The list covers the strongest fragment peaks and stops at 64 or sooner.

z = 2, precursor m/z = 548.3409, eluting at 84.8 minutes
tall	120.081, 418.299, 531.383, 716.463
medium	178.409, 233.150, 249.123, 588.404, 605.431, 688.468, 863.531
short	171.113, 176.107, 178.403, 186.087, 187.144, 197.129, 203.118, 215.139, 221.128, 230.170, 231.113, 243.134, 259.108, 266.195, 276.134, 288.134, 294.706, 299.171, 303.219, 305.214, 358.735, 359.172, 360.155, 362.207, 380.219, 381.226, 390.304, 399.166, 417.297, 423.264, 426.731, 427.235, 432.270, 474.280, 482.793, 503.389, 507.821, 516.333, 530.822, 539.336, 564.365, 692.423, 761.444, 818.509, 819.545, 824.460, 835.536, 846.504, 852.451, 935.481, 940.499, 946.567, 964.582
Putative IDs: {"[TMTpro]-LLGQFTL": "99%"}
PTMs: a TMTpro tag on the N-terminus
Calculated monoisotopic mass: 1094.6660 Da
Neutral mass: 1094.667 Da
Order taken from the database: none
Peaks accounted for: b4 = 716.463, immonium F = 120.081, b2 = 531.383, b1 = 418.299, b3 = 588.404, y2 = 233.150, a4 = 688.468, b5 = 863.531, int FT = 249.123, int FT-CO = 221.128, a1 = 390.304, a5 = 835.536, int GQ = 186.087, y3-H2O = 362.207, y2-H2O = 215.139, int FT-H2O = 231.113, whole tag = 305.214, prec-H2O²⁺ = 539.336, int LGQ = 299.171, b6-H2O = 946.567, b5-NH3 = 846.504, a2 = 503.389, int LG = 171.113, int QF = 276.134, y3 = 380.219, b6 = 964.582

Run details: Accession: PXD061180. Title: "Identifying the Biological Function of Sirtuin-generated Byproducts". Sampled organism(s): Homo sapiens. The protein sample was treated with trypsin for digestion. Precursors were fragmented using HCD; instrument: Orbitrap Fusion Lumos.